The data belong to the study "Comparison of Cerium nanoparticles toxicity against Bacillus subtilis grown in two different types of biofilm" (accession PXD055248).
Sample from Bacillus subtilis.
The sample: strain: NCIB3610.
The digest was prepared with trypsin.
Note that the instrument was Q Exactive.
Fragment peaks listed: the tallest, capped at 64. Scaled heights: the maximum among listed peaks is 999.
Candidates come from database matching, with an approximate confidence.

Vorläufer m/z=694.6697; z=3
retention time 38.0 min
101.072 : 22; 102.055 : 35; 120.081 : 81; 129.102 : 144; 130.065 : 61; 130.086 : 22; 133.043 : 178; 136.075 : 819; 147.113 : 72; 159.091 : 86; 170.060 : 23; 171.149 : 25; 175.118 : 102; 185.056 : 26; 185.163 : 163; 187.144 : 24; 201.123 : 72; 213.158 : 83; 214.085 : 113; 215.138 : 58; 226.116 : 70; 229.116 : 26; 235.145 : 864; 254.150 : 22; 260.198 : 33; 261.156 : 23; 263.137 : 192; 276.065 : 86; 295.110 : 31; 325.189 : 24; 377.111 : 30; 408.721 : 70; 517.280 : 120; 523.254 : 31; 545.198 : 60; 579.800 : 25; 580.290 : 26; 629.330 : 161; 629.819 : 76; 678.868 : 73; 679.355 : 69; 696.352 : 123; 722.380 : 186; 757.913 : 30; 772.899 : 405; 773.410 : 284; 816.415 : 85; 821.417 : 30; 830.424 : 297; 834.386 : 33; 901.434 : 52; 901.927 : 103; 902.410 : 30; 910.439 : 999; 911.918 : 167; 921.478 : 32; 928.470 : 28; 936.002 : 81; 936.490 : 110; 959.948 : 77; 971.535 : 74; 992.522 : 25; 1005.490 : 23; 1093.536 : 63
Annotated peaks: 175.118 (y1) | 517.280 (y4) | 408.721 (y7++) | 523.254 (y9++) | 579.800 (y10++) | 629.330 (y11++) | 678.868 (y12++) | 722.380 (y13++) | 772.899 (y14++) | 830.424 (y15++) | 910.439 (y16++) | 263.137 (b2) | 821.417 (y15-H2O++) | 901.434 (y16-H2O++) | 901.927 (y16-NH3++) | 235.145 (a2) | 185.163 (internal VL-CO) | 201.123 (internal LD-CO) | 213.158 (internal VL) | 229.116 (internal LD) | 276.065 (internal C[Carbamidomethyl]D) | 377.111 (internal C[Carbamidomethyl]DT) | 102.055 (Imm-E) | 133.043 (Imm-C(cam)) | 136.075 (Imm-Y)
Top candidate: YVC[Carbamidomethyl]DTSVVLNDALDEGRR
Estimated confidence: 0.99
PTMs: carbamidomethylation on C3 | Monoisotopic mass: 2080.9848 Da | Backbone bonds with an ion: 11 of 17 | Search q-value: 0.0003 | Protein's organism: Bacillus subtilis | Measured neutral mass: 2080.987 Da